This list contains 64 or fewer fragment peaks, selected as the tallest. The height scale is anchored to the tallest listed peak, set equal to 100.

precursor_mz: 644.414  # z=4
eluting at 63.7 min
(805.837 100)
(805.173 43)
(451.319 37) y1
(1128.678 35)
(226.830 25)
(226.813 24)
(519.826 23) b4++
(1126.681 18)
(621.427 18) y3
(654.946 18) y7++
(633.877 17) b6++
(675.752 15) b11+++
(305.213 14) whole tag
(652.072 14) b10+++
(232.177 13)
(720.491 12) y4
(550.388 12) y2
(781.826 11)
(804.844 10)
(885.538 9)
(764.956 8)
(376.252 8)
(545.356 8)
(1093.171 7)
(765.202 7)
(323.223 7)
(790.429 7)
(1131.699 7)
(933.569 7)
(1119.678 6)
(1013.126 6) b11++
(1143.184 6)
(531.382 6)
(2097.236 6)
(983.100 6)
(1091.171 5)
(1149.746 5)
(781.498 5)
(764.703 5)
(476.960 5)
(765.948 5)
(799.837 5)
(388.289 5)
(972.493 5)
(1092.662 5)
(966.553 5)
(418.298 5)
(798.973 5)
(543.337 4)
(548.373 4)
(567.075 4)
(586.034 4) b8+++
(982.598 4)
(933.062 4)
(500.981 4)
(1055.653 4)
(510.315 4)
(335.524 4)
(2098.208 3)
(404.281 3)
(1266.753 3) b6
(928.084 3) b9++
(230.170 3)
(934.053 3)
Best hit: [TMTpro]-SVK[TMTpro]DLDGK[TMTpro]VVAVK[TMTpro]
Confidence in the match: 0.99
Lower-ranked matches: none
PTMs: a TMTpro tag on the N-terminus, a TMTpro tag on K3, a TMTpro tag on K8 and a TMTpro tag on K13; Calculated mass: 2573.6262 Da; Neutral mass: 2573.627 Da

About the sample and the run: Cleaved with trypsin. Analysis was carried out on Orbitrap Fusion Lumos.